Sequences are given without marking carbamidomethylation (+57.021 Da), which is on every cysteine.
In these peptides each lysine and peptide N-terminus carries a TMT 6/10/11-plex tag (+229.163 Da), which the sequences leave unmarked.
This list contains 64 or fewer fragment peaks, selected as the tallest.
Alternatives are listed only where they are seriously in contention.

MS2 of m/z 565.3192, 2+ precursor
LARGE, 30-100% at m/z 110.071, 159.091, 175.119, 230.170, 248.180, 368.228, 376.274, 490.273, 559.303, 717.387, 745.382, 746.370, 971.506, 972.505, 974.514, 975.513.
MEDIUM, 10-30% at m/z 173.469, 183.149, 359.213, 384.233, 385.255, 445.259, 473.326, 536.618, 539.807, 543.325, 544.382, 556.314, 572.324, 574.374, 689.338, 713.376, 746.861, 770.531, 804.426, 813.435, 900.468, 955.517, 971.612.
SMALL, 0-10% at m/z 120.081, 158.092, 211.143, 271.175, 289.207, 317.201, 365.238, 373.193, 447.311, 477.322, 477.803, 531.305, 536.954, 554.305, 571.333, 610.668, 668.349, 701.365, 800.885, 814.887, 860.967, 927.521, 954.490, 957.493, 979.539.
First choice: SGANWPIR (0.99)
Elemental formula: C48[13C]4H81N14[15N]O13; Theoretical neutral mass: 1128.6243 Da; Mass error: -0.4 ppm; Explained intensity: 38%; Bond coverage: 5 of 7; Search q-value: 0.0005; Protein: Uncharacterized protein (CTHT_0054070, G0SBM1); Position in protein: 137-144; Organism: Chaetomium thermophilum; Observed mass: 1128.624 Da
Fragment assignments:
| m/z | ion |
|---|---|
| 158.092 | y1-NH3 |
| 159.091 | immonium W |
| 175.119 | y1 |
| 230.170 | tag ion |
| 271.175 | y2-NH3 |
| 289.207 | a1 |
| 317.201 | b1 |
| 368.228 | y3-NH3 |
| 385.255 | y3 |
| 445.259 | b3 |
| 531.305 | a4 |
| 554.305 | y4-NH3 |
| 556.314 | prec-H2O 2+ |
| 559.303 | b4 |
| 571.333 | y4 |
| 668.349 | y5-NH3 |
| 717.387 | a5 |
| 745.382 | b5 |
| 813.435 | y7 |
| 927.521 | a7 |
| 955.517 | b7 |

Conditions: Sample source (organism): Thermochaetoides thermophila. Digestion was done with trypsin. Spectra were recorded on Q Exactive Plus using HCD fragmentation.